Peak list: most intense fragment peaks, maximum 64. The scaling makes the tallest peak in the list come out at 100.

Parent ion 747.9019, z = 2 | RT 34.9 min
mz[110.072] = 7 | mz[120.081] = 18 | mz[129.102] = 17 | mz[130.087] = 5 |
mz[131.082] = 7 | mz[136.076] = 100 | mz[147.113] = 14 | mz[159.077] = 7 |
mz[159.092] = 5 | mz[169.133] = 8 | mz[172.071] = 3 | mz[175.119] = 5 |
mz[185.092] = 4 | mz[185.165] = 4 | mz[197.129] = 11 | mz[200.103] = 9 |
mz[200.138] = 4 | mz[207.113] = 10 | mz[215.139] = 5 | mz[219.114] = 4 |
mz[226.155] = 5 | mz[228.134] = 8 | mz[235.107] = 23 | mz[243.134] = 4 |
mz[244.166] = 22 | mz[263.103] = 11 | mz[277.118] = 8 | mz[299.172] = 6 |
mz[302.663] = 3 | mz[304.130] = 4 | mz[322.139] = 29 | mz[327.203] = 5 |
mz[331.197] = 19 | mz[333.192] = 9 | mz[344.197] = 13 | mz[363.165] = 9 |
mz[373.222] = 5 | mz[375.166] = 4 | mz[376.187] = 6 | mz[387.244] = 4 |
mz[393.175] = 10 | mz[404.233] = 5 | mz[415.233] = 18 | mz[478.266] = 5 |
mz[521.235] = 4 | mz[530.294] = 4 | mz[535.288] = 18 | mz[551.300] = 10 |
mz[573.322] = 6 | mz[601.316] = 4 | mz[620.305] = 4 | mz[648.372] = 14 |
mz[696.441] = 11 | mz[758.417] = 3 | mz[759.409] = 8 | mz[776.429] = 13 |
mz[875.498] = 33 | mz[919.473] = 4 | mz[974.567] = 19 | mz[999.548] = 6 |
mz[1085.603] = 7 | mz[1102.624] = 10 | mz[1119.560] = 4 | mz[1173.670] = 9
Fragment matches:
m/z 147.113: y1
m/z 244.166: y2
m/z 331.197: y3
m/z 478.266: y4
m/z 535.288: y5
m/z 648.372: y6
m/z 776.429: y7
m/z 875.498: y8
m/z 974.567: y9
m/z 1102.624: y10
m/z 1173.670: y11
m/z 159.077: b2
m/z 322.139: b3
m/z 393.175: b4
m/z 521.235: b5
m/z 620.305: b6
m/z 129.102: y1-18
m/z 130.087: y1-17
m/z 226.155: y2-18
m/z 758.417: y7-18
m/z 759.409: y7-17
m/z 1085.603: y10-17
m/z 304.130: b3-18
m/z 375.166: b4-18
m/z 131.082: a2
m/z 185.092: int. SP
m/z 200.103: int. AQ
m/z 200.138: int. QV-28
m/z 207.113: int. AY-28
m/z 228.134: int. QV
m/z 235.107: int. AY
m/z 299.172: int. AQV
m/z 327.203: int. QVV
m/z 363.165: int. YAQ
m/z 120.081: imm. F
m/z 136.076: imm. Y
Matches:
1. SAYAQVVQLGFSPK: 99%
Chemical formula: C69H107N17O20; Bond coverage: 12 of 13; From protein: Afg3 protein 2 (A0A068Y1V4); Measured neutral mass: 1493.789 Da

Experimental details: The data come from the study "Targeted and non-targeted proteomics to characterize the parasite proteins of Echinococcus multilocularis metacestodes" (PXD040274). The sample was obtained from Echinococcus multilocularis. Protein digestion was performed with trypsin. These are HCD spectra.